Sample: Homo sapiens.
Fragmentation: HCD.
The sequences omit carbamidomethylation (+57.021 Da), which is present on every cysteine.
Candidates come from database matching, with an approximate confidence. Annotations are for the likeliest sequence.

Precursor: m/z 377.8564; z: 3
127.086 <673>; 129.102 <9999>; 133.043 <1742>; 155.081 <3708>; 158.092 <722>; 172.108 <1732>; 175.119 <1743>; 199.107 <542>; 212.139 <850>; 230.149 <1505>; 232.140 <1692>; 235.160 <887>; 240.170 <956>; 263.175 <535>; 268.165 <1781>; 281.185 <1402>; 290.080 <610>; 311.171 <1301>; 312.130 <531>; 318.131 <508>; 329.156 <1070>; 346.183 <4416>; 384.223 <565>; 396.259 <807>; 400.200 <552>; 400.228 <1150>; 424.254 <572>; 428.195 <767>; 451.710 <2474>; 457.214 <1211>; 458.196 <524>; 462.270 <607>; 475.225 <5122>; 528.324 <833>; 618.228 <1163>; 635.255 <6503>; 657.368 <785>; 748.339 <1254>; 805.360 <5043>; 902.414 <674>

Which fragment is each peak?
- y1 +R, 175.119
- y2 +G, 232.140
- y3 +N, 346.183
- y4 +E, 475.225
- y5 +C, 635.255
- y5^2, 318.131
- y6 +I, 748.339
- y7 +G, 805.360
- y8 +P, 902.414
- y8^2, 451.710
- b2 +TK, 230.149
- b4 +PG, 384.223
- y1-17, 158.092
- y3-17, 329.156
- y4-18, 457.214
- y4-17, 458.196
- y5-17, 618.228
- b2-18, 212.139
- int(PG-28), 127.086
- int(PG), 155.081
- int(PGI), 268.165
- int(CE), 290.080
- int(KPGI), 396.259
- int(PGIC), 428.195
- immonium C(cam), 133.043

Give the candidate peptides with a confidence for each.
1. TKPGICENGR 98%

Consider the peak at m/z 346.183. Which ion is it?
Peak at m/z 346.183, assigned y3: the last 3 residues (NGR), charge 1+.